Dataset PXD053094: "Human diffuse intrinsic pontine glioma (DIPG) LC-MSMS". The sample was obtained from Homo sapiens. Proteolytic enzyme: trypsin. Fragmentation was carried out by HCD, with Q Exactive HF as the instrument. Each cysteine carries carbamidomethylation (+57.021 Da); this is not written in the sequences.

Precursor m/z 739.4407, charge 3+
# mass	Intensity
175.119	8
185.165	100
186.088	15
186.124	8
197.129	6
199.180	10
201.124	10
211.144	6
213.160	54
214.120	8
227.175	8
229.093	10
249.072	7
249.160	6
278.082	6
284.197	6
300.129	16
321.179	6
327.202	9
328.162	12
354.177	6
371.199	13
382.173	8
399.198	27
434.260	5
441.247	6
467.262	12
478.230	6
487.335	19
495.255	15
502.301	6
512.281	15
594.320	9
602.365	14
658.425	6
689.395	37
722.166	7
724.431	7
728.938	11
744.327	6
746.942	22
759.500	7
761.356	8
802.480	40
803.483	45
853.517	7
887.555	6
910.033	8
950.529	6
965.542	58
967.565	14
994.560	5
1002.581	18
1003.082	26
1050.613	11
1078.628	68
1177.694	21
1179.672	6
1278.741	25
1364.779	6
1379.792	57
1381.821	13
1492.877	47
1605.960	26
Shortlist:
1) LVANNVIITTVLYLSDALRK, probability 0.99
PTMs: none; Formula: C101H174N26O29; Calculated mass: 2215.2940 Da; Mass error: +2.8 ppm; Matched intensity: 80%; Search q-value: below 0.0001; Protein's organism: Homo sapiens; Stretches of unproven order: L1-V2, A17-K20
Annotated peaks:
185.165 a2
186.088 internal-AN
186.124 internal-NV-CO
199.180 internal-II-CO
201.124 internal-TV
213.160 b2
214.120 internal-NV
227.175 internal-II
229.093 internal-NN
284.197 b3
300.129 internal-ANN
327.202 internal-NVI
328.162 internal-NNV
399.198 internal-VANN
441.247 internal-NNVI
487.335 y4
495.255 b5-NH3
512.281 b5
594.320 b6-NH3
602.365 y5
689.395 y6
724.431 b7
746.942 y13 2+
802.480 y7
803.483 y14 2+
910.033 y16 2+
965.542 y8
1002.581 y18 2+
1003.082 y18 2+ isotope
1078.628 y9
1177.694 y10
1278.741 y11
1379.792 y12
1492.877 y13
1605.960 y14